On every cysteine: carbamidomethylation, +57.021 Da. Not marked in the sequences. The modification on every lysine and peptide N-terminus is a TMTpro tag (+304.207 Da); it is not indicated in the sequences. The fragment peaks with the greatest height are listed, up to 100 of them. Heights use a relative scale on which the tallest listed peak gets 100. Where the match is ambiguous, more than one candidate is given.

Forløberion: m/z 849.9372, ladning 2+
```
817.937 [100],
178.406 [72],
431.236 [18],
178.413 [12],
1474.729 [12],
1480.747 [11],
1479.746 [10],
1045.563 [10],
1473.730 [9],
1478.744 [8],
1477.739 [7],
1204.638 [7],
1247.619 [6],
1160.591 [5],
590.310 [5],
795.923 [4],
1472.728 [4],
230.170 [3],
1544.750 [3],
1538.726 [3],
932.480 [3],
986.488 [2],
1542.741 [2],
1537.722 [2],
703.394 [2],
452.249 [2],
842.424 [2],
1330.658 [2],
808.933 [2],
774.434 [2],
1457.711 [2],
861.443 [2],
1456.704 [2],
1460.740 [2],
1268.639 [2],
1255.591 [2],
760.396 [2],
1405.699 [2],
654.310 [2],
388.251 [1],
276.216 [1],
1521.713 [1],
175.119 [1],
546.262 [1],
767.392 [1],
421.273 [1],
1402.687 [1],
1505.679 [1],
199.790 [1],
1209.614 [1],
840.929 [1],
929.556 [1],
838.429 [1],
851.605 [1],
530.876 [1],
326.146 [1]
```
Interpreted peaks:
* 817.937 = p-CH4SO^2
* 431.236 = y4
* 1045.563 = y10
* 1204.638 = b9-CH4SO
* 1247.619 = y12
* 1160.591 = y11
* 590.310 = b3-CH4SO
* 932.480 = y9
* 703.394 = b4-CH4SO
* 452.249 = b1
* 774.434 = b5-CH4SO
* 861.443 = y8
* 1268.639 = b9
* 760.396 = y7
* 654.310 = b3
* 175.119 = y1
* 546.262 = y5
* 767.392 = b4
* 840.929 = p-H2O^2
* 838.429 = b5
Candidate sequences:
1. M[Oxidation]SDLATTLDAQGR | 0.99
Formula: C63[13C]7H120N18[15N]2O26S; Calculated mass: 1697.8579 Da; Precursor mass error: +1.2 ppm; Bonds covered: 9 of 12; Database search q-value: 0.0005; Protein: Tetratricopeptide repeat protein 19, mitochondrial (TTC19, Q6DKK2); Location: 282-294; Organism: Homo sapiens; Termini: one end was not made by the enzyme; Order not shown by the fragments: T7-L8, A10-G12

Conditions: The sample was sourced from Homo sapiens. Recorded for this sample: strain: HCT116; material: cell lysate; extract: soluble fraction after 48-58 °C heat gradient; multiplexed treatments: water control, O-acetyl-ADP-ribose, ADP-ribose, nicotinamide, NAD, AMP (1 mM each). Peptides were produced with trypsin as the protease. Instrument = Orbitrap Fusion Lumos; fragmentation = HCD.